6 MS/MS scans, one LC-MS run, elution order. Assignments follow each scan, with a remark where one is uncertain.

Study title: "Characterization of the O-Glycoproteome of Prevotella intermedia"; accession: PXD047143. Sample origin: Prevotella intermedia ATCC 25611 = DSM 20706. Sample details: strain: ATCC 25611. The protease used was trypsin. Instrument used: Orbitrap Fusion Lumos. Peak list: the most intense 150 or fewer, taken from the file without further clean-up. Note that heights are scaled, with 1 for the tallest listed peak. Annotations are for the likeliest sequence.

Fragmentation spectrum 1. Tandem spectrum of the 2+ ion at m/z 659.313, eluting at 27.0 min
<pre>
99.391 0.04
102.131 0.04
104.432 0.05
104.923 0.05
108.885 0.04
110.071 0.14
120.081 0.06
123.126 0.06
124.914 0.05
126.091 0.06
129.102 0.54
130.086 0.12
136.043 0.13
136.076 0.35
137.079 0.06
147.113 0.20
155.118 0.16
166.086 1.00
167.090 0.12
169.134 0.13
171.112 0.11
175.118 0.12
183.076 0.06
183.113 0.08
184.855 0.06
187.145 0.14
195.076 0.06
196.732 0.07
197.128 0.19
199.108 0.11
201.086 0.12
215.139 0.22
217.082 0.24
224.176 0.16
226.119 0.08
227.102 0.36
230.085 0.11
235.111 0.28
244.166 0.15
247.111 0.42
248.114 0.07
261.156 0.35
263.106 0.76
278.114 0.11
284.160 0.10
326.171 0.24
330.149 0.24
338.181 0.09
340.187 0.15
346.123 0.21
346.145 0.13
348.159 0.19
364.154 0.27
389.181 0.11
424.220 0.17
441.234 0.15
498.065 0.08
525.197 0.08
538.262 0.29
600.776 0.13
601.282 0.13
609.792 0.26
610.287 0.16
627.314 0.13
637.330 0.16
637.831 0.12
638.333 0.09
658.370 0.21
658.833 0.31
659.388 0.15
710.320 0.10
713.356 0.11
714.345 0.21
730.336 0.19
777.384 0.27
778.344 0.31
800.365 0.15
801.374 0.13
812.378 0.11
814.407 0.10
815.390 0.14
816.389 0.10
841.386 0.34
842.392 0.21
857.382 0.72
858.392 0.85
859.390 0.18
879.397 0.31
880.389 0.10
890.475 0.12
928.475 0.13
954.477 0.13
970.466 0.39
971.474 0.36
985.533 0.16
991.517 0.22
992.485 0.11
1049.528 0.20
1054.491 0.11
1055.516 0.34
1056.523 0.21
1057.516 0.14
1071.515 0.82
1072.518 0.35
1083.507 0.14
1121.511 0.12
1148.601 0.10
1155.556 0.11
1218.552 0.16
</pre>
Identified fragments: y(1) +K at 147.11, y(2) +N at 261.16, y(3) +Y at 424.22, y(4) +N at 538.26, y(5) +V at 637.33, y(6) +M[+31.9898] at 800.37, y(7) +G at 857.38, y(8) +L at 970.47, y(9) +T at 1071.52, y(10) +M[+15.9949] at 1218.55, b(2) +VM[+15.9949] at 247.11, b(3) +T at 348.16, y(1)-18 at 129.10, y(1)-17 at 130.09, y(9)-17 at 1054.49, y(10)-18^2 at 600.78, b(2)-64 at 183.11, b(3)-64 at 284.16, b(3)-18 at 330.15, parent-64^2 at 627.31, imm(Y) at 136.08, imm(Y) M+1 at 137.08, b(2) M+1 at 248.11, y(10)-18^2 M+1 at 601.28, y(5) M+1 at 638.33, y(6) M+1 at 801.37, y(8) M+1 at 971.47, y(9) M+1 at 1072.52
Ranked matches:
1) VM[+15.9949]TLGM[+31.9898]VNYNK	fairly high

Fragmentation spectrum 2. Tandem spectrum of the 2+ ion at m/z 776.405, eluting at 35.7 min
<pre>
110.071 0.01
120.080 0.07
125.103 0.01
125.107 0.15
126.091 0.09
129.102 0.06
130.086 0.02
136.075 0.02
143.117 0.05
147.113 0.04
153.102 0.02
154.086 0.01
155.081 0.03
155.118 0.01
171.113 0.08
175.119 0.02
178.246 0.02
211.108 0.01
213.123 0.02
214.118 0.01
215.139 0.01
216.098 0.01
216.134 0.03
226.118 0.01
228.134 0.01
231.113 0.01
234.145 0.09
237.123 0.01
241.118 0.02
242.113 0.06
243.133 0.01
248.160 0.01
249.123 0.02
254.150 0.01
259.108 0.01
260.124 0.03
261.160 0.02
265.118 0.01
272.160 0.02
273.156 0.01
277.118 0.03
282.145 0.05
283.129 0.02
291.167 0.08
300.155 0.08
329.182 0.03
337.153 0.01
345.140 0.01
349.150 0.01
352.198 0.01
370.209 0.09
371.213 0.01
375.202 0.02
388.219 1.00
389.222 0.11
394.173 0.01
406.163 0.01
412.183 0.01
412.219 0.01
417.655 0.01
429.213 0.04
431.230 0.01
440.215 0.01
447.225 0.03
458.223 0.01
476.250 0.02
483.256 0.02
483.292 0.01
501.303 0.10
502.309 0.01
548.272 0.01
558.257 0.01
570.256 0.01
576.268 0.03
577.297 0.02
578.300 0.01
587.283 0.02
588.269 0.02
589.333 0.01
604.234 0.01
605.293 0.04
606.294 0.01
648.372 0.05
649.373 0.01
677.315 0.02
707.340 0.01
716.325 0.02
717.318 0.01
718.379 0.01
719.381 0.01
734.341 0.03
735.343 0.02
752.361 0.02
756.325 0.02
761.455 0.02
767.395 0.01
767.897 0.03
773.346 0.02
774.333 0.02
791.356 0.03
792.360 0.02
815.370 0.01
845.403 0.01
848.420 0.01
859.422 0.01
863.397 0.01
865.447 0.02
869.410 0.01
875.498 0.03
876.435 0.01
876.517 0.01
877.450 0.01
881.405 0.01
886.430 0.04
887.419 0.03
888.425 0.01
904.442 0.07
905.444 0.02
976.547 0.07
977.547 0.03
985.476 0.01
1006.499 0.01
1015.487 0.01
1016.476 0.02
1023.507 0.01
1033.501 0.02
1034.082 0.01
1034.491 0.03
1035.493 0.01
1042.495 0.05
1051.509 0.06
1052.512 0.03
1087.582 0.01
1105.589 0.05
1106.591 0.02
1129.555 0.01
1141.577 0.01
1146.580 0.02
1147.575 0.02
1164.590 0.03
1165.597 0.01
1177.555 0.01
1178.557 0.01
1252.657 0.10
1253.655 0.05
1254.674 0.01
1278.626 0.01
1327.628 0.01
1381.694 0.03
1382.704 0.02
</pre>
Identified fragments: y(1) +K at 147.11, y(2) +S at 234.15, y(3) +G at 291.17, y(4) +P at 388.22, y(5) +I at 501.30, y(6) +F at 648.37, y(7) +L at 761.46, y(8) +N at 875.50, y(9) +T at 976.55, y(10) +E at 1105.59, y(11) +F at 1252.66, y(12) +E at 1381.69, b(1) +[+42.0106]-K at 171.11, b(2) +E at 300.16, b(3) +F at 447.23, b(4) +E at 576.27, b(5) +T at 677.32, b(6) +N at 791.36, b(7) +L at 904.44, b(8) +F at 1051.51, b(9) +I at 1164.59, y(1)-18 at 129.10, y(1)-17 at 130.09, y(2)-18 at 216.13, y(3)-18 at 273.16, y(4)-18 at 370.21, y(5)-18 at 483.29, y(10)-18 at 1087.58, b(2)-18 at 282.15, b(2)-17 at 283.13, b(3)-18 at 429.21, b(4)-18 at 558.26, b(6)-18 at 773.35, b(6)-17 at 774.33, b(7)-18 at 886.43, b(7)-17 at 887.42, b(8)-18 at 1033.50, b(8)-17 at 1034.49, b(9)-18 at 1146.58, a(1) at 143.12, a(2) at 272.16, a(4) at 548.27, parent-18^2 at 767.40, parent-17^2 at 767.90, int PG at 155.08, int TN at 216.10, int NL at 228.13, int PGS at 242.11, int EF-28 at 249.12, int EF-18 at 259.11, int LF at 261.16, int EF at 277.12, int TNL at 329.18, int ETN at 345.14, int NLF at 375.20, int EFE at 406.16, int ETNL at 458.22, int TNLF at 476.25, imm(F) at 120.08, y(4)-18 M+1 at 371.21, y(4) M+1 at 389.22, y(5) M+1 at 502.31, y(6) M+1 at 649.37, b(6) M+1 at 792.36, b(7)-17 M+1 at 888.43, b(7) M+1 at 905.44, y(9) M+1 at 977.55, b(8)-17 M+1 at 1035.49, b(8) M+1 at 1052.51, y(10) M+1 at 1106.59, b(9)-18 M+1 at 1147.58, b(9) M+1 at 1165.60, y(11) M+1 at 1253.66, y(12) M+1 at 1382.70
Ranked matches:
1) [+42.0106]-KEFETNLFIPGSK	fairly high

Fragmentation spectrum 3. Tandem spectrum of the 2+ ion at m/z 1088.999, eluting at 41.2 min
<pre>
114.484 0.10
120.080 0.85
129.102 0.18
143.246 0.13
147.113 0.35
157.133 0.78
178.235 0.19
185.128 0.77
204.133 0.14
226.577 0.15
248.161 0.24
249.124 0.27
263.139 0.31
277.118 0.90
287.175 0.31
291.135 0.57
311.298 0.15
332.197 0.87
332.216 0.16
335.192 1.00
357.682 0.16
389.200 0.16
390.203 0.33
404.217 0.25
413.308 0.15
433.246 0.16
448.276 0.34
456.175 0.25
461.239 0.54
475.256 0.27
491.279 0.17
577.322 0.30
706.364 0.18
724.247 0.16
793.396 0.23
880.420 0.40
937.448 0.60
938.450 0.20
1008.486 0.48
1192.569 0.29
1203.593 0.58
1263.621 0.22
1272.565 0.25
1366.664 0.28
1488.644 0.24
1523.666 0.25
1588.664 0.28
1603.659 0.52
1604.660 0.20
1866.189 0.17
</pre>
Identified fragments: y(1) +K at 147.11, y(2) +T at 248.16, y(3) +S at 335.19, y(4) +I at 448.28, y(5) +E at 577.32, y(6) +E at 706.36, y(7) +S at 793.40, y(8) +S at 880.42, y(9) +G at 937.45, y(10) +A at 1008.49, y(12) +TM[+31.9898] at 1272.57, y(14) +SE at 1488.64, y(15) +D at 1603.66, b(2) +AI at 185.13, b(3) +F at 332.20, b(4) +E at 461.24, y(1)-18 at 129.10, a(2) at 157.13, a(4) at 433.25, int FE-28 at 249.12, int FE at 277.12, int IFE at 390.20, imm(F) at 120.08, y(9) M+1 at 938.45, y(15) M+1 at 1604.66
Ranked matches:
1) AIFEIDSETM[+31.9898]AGSSEEISTK	fairly high

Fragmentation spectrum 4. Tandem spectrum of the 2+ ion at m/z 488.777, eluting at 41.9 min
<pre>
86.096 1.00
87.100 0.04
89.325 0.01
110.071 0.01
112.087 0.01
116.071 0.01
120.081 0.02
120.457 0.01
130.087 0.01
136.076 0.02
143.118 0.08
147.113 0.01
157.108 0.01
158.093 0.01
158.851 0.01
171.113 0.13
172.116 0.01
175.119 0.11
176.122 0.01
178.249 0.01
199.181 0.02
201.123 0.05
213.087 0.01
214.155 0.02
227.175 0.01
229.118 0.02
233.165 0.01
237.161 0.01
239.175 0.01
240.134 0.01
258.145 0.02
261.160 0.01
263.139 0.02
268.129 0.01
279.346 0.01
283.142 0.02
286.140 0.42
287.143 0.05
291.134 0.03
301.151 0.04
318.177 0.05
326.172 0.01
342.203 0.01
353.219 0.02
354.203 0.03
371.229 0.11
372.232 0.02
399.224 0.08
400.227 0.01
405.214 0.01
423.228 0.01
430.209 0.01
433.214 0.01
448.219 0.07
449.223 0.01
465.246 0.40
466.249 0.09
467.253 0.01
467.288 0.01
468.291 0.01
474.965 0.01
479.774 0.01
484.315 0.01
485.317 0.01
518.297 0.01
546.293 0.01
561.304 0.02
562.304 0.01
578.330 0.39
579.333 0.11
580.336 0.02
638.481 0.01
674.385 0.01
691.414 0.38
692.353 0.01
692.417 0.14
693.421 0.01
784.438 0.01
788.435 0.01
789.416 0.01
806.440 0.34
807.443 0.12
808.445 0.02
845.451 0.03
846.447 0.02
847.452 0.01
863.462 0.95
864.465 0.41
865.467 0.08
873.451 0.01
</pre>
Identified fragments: y(1) +R at 175.12, y(2) +E[+14.0157] at 318.18, y(3) +F at 465.25, y(4) +I at 578.33, y(5) +L at 691.41, y(6) +D at 806.44, y(7) +G at 863.46, b(2) +IG at 171.11, b(3) +D at 286.14, b(4) +L at 399.22, y(1)-18 at 157.11, y(1)-17 at 158.09, y(2)-17 at 301.15, y(3)-17 at 448.22, y(4)-17 at 561.30, y(5)-17 at 674.39, y(6)-18 at 788.44, y(6)-17 at 789.42, y(7)-18 at 845.45, y(7)-18^2 at 423.23, b(3)-18 at 268.13, a(2) at 143.12, a(3) at 258.15, a(4) at 371.23, parent-18^2 at 479.77, int LI-28 at 199.18, int DL-28 at 201.12, int LI at 227.18, int DL at 229.12, int IF-28 at 233.17, int IF at 261.16, int FE[+14.0157]-28 at 263.14, int FE[+14.0157] at 291.13, int DLI at 342.20, imm(L/I) at 86.10, imm(R-17) at 112.09, imm(F) at 120.08, imm(L/I) M+1 at 87.10, b(2) M+1 at 172.12, y(1) M+1 at 176.12, b(3) M+1 at 287.14, a(4) M+1 at 372.23, b(4) M+1 at 400.23, y(3)-17 M+1 at 449.22, y(3) M+1 at 466.25, y(3) M+2 at 467.25, y(4)-17 M+1 at 562.30, y(4) M+1 at 579.33, y(4) M+2 at 580.34, y(5) M+1 at 692.42, y(5) M+2 at 693.42, y(6) M+1 at 807.44, y(6) M+2 at 808.45, y(7)-18 M+1 at 846.45, y(7)-18 M+2 at 847.45, y(7) M+1 at 864.47, y(7) M+2 at 865.47
Ranked matches:
1) IGDLIFE[+14.0157]R	fairly high

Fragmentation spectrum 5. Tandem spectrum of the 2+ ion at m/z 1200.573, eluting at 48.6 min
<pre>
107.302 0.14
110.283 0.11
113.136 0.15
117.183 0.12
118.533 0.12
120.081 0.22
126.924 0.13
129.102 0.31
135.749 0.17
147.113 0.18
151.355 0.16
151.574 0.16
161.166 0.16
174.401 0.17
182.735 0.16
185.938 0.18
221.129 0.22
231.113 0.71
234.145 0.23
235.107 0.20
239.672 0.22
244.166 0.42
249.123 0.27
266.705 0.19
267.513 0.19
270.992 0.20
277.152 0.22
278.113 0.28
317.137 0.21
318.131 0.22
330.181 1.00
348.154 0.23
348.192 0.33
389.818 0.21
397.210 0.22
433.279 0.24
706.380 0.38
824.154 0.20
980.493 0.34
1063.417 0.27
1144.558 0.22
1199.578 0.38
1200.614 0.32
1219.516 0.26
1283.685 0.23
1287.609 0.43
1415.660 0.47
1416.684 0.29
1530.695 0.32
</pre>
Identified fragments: y(1) +K at 147.11, y(2) +P at 244.17, y(8) at 980.49, y(11) +GSY at 1287.61, y(13) +GA at 1415.66, y(14) +D at 1530.70, b(2) +FT at 249.12, b(3) +V at 348.19, y(1)-18 at 129.10, b(2)-18 at 231.11, b(3)-18 at 330.18, a(2) at 221.13, int IY at 277.15, int YN at 278.11, imm(F) at 120.08
Ranked matches:
1) FTVIYNMDGAGSYLYEETTPK at M+1	fairly high

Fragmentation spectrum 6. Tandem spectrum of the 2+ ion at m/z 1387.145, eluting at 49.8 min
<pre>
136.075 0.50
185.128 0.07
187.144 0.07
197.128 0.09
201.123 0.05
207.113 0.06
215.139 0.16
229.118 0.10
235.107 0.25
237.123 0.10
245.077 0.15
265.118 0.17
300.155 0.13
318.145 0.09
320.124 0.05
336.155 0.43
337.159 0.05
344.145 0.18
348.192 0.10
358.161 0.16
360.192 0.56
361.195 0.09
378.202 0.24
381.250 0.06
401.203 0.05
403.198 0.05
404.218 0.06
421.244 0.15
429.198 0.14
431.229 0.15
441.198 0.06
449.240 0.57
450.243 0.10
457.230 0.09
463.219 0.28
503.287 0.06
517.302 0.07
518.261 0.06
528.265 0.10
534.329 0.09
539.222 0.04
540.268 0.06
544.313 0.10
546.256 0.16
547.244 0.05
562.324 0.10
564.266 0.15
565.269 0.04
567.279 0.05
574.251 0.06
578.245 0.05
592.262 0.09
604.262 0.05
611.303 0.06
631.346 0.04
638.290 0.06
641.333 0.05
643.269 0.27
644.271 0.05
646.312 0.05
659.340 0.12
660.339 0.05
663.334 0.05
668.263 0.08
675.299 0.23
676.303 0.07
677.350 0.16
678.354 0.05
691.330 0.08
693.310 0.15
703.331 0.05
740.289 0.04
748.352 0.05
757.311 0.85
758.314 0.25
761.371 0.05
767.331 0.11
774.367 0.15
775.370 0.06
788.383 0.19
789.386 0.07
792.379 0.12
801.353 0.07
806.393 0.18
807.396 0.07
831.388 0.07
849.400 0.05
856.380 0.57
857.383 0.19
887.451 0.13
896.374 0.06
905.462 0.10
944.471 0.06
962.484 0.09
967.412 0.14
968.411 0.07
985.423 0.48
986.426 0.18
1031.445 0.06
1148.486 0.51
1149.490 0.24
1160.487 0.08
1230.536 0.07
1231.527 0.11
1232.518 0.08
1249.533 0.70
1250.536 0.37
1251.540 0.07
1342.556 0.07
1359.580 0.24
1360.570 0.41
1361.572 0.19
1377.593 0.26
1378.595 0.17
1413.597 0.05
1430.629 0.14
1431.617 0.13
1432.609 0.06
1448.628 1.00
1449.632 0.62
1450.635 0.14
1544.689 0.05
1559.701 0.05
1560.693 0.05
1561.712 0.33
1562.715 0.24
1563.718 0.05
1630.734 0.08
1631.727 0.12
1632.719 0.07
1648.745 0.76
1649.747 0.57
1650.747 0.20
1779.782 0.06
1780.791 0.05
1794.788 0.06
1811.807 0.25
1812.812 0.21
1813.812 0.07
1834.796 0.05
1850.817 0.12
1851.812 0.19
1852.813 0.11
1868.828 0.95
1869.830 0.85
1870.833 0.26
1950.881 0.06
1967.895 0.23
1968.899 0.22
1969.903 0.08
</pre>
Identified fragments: y(5) at 643.27, y(6) +N at 757.31, y(7) +V at 856.38, y(8) +E at 985.42, y(9) +Y at 1148.49, y(10) +T at 1249.53, y(11) +Q at 1377.59, y(12) +A at 1448.63, y(13) +I at 1561.71, y(14) +S at 1648.75, y(15) +Y at 1811.81, y(16) +G at 1868.83, y(17) +V at 1967.90, b(2) +LT at 215.14, b(3) +Y at 378.20, b(4) +A at 449.24, b(5) +L at 562.32, b(6) +D at 677.35, b(7) +E at 806.39, b(8) +V at 905.46, b(9) +G at 962.48, y(6)-17 at 740.29, y(8)-18 at 967.41, y(10)-18 at 1231.53, y(11)-18 at 1359.58, y(11)-17 at 1360.57, y(12)-18 at 1430.63, y(13)-17 at 1544.69, y(14)-18 at 1630.73, y(14)-17 at 1631.73, y(15)-17 at 1794.79, y(16)-18 at 1850.82, y(16)-17 at 1851.81, y(17)-17 at 1950.88, b(2)-18 at 197.13, b(3)-18 at 360.19, b(4)-18 at 431.23, b(5)-18 at 544.31, b(6)-18 at 659.34, b(7)-18 at 788.38, b(8)-18 at 887.45, b(9)-18 at 944.47, a(2) at 187.14, a(4) at 421.24, a(5) at 534.33, int AL at 185.13, int SI at 201.12, int YA-28 at 207.11, int LD at 229.12, int YA at 235.11, int TY-28 at 237.12, int DE at 245.08, int TY at 265.12, int ALD at 300.16, int TYA-18 at 318.15, int TYA at 336.16, int DEV at 344.15, int YAL at 348.19, int LDE at 358.16, int ALDE at 429.20, int LDEV at 457.23, int YALD at 463.22, int NH[+57.0215]TE at 539.22, imm(Y) at 136.08, int TYA M+1 at 337.16, b(3)-18 M+1 at 361.20, b(4) M+1 at 450.24, y(5) M+1 at 644.27, b(6)-18 M+1 at 660.34, b(6) M+1 at 678.35, y(6) M+1 at 758.31, b(7)-18 M+1 at 789.39, b(7) M+1 at 807.40, y(7) M+1 at 857.38, y(8)-18 M+1 at 968.41, y(8) M+1 at 986.43, y(9) M+1 at 1149.49, y(10) M+1 at 1250.54, y(10) M+2 at 1251.54, y(11)-17 M+1 at 1361.57, y(11) M+1 at 1378.60, y(12) M+1 at 1449.63, y(12) M+2 at 1450.64, y(13) M+1 at 1562.72, y(13) M+2 at 1563.72, y(14)-17 M+1 at 1632.72, y(14) M+1 at 1649.75, y(14) M+2 at 1650.75, y(15) M+1 at 1812.81, y(15) M+2 at 1813.81, y(16)-17 M+1 at 1852.81, y(16) M+1 at 1869.83, y(16) M+2 at 1870.83, y(17) M+1 at 1968.90, y(17) M+2 at 1969.90
Ranked matches:
1) LTYALDEVGYSIAQTYEVNH[+57.0215]TEEA	medium